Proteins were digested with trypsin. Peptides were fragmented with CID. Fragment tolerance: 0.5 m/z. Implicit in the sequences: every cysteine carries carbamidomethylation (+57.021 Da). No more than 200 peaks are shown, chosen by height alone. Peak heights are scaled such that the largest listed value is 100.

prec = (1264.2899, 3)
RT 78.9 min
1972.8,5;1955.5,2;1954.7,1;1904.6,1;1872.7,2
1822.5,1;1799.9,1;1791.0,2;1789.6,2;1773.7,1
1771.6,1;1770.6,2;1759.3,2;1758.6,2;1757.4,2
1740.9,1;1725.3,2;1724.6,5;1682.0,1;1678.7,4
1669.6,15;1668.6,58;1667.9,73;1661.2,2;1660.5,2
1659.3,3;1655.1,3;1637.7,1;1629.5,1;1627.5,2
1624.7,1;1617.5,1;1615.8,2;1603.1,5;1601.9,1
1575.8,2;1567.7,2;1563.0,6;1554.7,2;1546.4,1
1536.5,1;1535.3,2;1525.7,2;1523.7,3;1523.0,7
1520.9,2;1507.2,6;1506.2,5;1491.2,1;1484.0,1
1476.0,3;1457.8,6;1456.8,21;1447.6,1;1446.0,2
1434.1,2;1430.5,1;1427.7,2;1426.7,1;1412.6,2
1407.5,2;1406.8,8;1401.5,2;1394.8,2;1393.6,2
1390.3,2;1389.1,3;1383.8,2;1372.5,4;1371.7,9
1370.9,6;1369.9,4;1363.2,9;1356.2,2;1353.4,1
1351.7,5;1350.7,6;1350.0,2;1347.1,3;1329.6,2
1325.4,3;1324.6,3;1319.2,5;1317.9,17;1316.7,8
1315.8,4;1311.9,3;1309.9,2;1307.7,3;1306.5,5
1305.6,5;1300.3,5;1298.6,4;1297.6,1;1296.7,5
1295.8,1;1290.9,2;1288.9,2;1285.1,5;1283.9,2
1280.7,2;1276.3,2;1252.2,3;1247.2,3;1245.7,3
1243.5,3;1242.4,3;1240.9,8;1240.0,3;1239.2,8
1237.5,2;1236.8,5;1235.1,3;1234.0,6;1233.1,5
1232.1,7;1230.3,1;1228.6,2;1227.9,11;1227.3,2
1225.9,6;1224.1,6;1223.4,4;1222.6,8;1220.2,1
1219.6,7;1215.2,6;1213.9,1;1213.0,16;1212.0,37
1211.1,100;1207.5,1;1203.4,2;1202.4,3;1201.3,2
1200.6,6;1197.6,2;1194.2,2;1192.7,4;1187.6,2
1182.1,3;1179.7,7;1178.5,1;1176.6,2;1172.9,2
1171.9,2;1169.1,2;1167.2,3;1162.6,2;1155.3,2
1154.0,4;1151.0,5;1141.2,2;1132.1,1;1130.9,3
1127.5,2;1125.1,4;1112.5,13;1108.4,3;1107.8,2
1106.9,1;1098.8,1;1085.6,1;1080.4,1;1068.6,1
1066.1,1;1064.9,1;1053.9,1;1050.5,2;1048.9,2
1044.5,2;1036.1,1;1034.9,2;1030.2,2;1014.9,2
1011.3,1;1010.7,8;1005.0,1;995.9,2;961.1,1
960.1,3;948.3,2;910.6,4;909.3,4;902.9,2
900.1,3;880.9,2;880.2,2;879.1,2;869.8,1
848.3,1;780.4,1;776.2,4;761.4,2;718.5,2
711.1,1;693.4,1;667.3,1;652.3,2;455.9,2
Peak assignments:
ion	m/z
y8	948.3
y10 +DI	1176.6
y17++	960.1
y18++ +T	1010.7
y23++	1305.6
y26++ +TSN	1456.8
y27++ +V	1506.2
y30++ +PLL	1667.9
y31++ +I	1724.6
y30+++ or b21-H2O++	1112.5
Likeliest peptide: ENVIPLLVTSNSDQFLTTPDGDEKDITQENSELK as its M+1 isotope (0.55); another sequence or form (0.45)